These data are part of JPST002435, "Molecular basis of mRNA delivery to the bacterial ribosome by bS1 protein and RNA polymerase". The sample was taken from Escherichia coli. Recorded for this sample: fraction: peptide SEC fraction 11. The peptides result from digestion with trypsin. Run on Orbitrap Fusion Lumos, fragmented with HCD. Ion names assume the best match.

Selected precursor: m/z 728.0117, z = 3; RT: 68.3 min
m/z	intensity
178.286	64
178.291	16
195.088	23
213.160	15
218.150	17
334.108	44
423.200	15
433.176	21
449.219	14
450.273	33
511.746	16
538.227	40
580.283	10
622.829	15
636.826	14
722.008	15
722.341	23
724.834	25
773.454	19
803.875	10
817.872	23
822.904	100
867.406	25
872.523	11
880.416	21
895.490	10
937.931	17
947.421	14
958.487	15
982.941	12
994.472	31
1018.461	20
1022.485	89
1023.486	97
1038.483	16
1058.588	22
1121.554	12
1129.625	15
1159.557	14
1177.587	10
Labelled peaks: 218.150 = y2 +AK, 449.219 = y4 +C(+57.02)A, 822.904 = y14(2+), 880.416 = y15(2+) +N(+0.98), 937.931 = y16(2+) +D, 994.472 = y17(2+) +L, 195.088 = b2 +HG, 423.200 = b4 +LD, 538.227 = b5 +N(+0.98), 724.834 = b13(2+), 817.872 = b14(2+) +W, 867.406 = b15(2+) +V, 947.421 = b16(2+) +C(+57.02), 982.941 = b17(2+) +A, 1018.461 = b18(2+) +A, 722.008 = p-18(3+), 722.341 = p-17(3+)
Leading candidate: HGLDN(+0.98)YRGYSLGNWVC(+57.02)AAK
Match confidence: confident
Modifications: deamidation on N5 and carbamidomethylation on C16
Molecular formula: C96H140N28O29S
Backbone bonds with an ion: 10 of 18
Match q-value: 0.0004
Protein: Lysozyme C (LYZ, P00698)
Protein positions: 33-51
Measured neutral mass: 2181.013 Da